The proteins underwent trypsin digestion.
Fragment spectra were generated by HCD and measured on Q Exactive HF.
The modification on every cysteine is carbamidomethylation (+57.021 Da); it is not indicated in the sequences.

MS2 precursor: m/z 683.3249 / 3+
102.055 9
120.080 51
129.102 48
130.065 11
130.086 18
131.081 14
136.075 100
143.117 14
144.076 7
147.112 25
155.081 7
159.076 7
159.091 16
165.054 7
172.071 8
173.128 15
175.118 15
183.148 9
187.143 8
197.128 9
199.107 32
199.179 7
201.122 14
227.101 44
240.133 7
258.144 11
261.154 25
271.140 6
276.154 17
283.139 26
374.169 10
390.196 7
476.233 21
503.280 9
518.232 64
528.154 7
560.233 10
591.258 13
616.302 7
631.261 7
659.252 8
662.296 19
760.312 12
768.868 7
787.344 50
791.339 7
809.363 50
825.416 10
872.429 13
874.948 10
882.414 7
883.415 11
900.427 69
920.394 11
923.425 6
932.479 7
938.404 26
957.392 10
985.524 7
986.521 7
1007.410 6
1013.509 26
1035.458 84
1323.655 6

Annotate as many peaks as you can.
147.11 → y1+ +K
276.15 → y2+ +E
476.23 → y4+ +AE
591.26 → y5+ +D
662.30 → y6+ +A
809.36 → y7+ +F
938.40 → y8+ +E
1035.46 → y9+ +P
518.23 → y9++
787.34 → b7+
900.43 → b8+ +L
1013.51 → b9+ +L
129.10 → y1-H2O+
130.09 → y1-NH3+
258.14 → y2-H2O+
920.39 → y8-H2O+
882.41 → b8-H2O+
872.43 → a8+
199.11 → int. PE-CO
227.10 → int. PE
374.17 → int. PEF
560.23 → int. PEFAD
102.06 → imm E
120.08 → imm F

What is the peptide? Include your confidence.
KIDEEGDLLPEFADAEEK
Assignment confidence: 0.90

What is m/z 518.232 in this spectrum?
mz=518.232; ion=y9++; description=the last 9 residues (PEFADAEEK), charge 2+

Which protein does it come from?
Protein REGULATOR OF FATTY ACID COMPOSITION 3, chloroplastic (RFC3, Q948R9, Arabidopsis thaliana), residues 84 to 101; the same sequence is also encoded elsewhere (other genes: 1).

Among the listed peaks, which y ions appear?
y1, y2, y4, y5, y6, y7, y8 and y9.